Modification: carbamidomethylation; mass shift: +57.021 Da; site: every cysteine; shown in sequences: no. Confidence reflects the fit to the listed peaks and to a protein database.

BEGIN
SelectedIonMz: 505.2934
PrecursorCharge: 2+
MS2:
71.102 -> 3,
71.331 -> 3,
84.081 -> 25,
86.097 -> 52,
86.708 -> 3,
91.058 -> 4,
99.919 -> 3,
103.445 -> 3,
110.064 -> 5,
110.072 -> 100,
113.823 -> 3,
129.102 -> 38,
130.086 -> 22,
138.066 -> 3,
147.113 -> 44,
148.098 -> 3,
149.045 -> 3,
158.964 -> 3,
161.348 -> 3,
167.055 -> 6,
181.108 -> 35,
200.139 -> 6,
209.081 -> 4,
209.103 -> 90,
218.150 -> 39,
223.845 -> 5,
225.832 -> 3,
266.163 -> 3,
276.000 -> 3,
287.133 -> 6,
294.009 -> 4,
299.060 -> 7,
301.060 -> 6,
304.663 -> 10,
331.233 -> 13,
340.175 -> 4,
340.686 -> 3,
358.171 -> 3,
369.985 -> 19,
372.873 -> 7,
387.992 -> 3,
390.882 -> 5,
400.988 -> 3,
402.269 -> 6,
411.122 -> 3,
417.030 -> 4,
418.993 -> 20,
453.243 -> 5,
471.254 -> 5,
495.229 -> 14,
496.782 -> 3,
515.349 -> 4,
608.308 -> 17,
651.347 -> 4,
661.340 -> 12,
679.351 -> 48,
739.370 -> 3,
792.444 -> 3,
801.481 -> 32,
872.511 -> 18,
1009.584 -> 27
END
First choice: HATNALALAK (99%)
Modifications: none | Theoretical neutral mass: 1008.5716 Da | Intensity explained: 77% | Cleavages seen: 7 of 9 | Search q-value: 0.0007 | Protein: O-acetylhomoserine aminocarboxypropyltransferase (BJF96_g5027, A0A2J8F474) | Location: 301-310 | Organism: Verticillium dahliae | Precursor neutral mass: 1008.572 Da | Residues whose order the peaks leave open: T3-A5
Peaks accounted for: 84.081 immonium K-NH3; 86.097 immonium L/I; 110.072 immonium H; 129.102 y1-H2O; 130.086 y1-NH3; 147.113 y1; 181.108 a2; 200.139 y2-H2O; 209.103 b2; 218.150 y2; 287.133 ATN internal; 304.663 b6 2+; 331.233 y3; 340.175 b7 2+; 358.171 ATNA internal; 402.269 y4; 495.229 b5; 496.782 p-NH3 2+; 515.349 y5; 608.308 b6; 661.340 b7-H2O; 679.351 b7; 792.444 b8; 801.481 y8; 872.511 y9

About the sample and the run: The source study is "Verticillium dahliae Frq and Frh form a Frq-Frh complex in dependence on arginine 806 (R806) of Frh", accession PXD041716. The material is from Verticillium dahliae JR2. Sample conditions: strain: JR2; material: mycelium; medium: simulated xylem medium; time: 2 days; extract: GFP pull-down eluate. Peptides were produced with trypsin as the protease. The data come from Q Exactive HF. Multiply charged fragments may be listed at their singly charged m/z, since the data were charge-deconvoluted.